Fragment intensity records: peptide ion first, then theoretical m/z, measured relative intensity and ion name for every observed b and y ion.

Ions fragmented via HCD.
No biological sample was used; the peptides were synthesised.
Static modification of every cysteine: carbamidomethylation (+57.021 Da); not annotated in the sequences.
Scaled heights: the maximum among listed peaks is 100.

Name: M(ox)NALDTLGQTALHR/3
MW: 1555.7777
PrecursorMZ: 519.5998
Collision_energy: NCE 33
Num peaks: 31
156.593 2 y2^2
175.119 35 y1
213.135 4 y3^2
248.653 7 y4^2
262.086 49 b2
299.177 20 y5^2
312.178 28 y2
333.123 43 b3
363.206 5 y6^2
391.717 25 y7^2
425.262 42 y3
446.207 11 b4
448.259 15 y8^2
496.299 59 y4
498.783 20 y9^2
556.296 34 y10^2
561.234 11 b5
597.347 94 y5
612.838 22 y11^2
648.357 13 y12^2
662.281 22 b6
705.378 5 y13^2
725.405 26 y6
775.365 3 b7
782.427 100 y7
832.387 2 b8
895.511 12 y8
960.445 1 b9
996.559 5 y9
1111.585 7 y10
1224.670 1 y11

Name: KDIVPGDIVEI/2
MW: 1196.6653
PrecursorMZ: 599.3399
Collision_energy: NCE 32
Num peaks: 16
132.102 29 y1
244.129 31 b2
261.145 14 y2
357.213 11 b3
360.213 4 y3
363.195 4 b7^2
419.737 2 b8^2
456.282 78 b4
553.334 3 b5
610.356 3 b6
725.383 64 b7
742.398 47 y7
838.467 100 b8
841.467 1 y8
937.535 52 b9
1066.578 18 b10

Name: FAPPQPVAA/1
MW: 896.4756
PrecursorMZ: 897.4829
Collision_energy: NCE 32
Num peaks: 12
161.092 1 y2
219.113 2 b2
260.160 1 y3
316.166 1 b3
357.213 15 y4
413.218 1 b4
485.272 2 y5
541.277 4 b5
582.325 7 y6
679.377 100 y7
737.398 2 b7
808.435 1 b8